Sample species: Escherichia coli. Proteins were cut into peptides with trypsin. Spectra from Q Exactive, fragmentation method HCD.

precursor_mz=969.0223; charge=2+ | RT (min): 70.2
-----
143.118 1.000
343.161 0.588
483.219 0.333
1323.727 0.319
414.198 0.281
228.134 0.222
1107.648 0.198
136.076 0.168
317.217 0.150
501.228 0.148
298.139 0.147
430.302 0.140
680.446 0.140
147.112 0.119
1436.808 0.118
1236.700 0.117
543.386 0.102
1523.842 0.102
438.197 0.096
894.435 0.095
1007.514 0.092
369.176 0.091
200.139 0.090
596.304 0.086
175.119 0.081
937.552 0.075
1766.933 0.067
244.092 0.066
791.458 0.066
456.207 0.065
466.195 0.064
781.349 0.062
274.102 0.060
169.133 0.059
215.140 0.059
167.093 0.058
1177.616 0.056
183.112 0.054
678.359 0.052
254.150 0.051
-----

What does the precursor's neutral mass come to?
The expression (m/z − 1.00728) × 2 evaluates to 1936.030 Da.

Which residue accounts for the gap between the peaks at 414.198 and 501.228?
The peaks are 87.030 apart, matching serine (S) with residue mass 87.032.

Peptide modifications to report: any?
Yes, the following: carbamidomethylation on the N-terminus.

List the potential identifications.
[+57.0215]-LGDASLSEGLEQHLLGLK - high

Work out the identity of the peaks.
[(143.118, "a1"), (147.112, "y1"), (200.139, "a2"), (228.134, "b2"), (244.092, "internal-GDA"), (274.102, "internal-DAS"), (317.217, "y3"), (343.161, "b3"), (414.198, "b4"), (430.302, "y4"), (483.219, "b5-H2O"), (501.228, "b5"), (543.386, "y5"), (596.304, "b6-H2O"), (680.446, "y6"), (937.552, "y8"), (1107.648, "y10"), (1236.700, "y11"), (1323.727, "y12"), (1436.808, "y13"), (1523.842, "y14"), (1766.933, "y17")]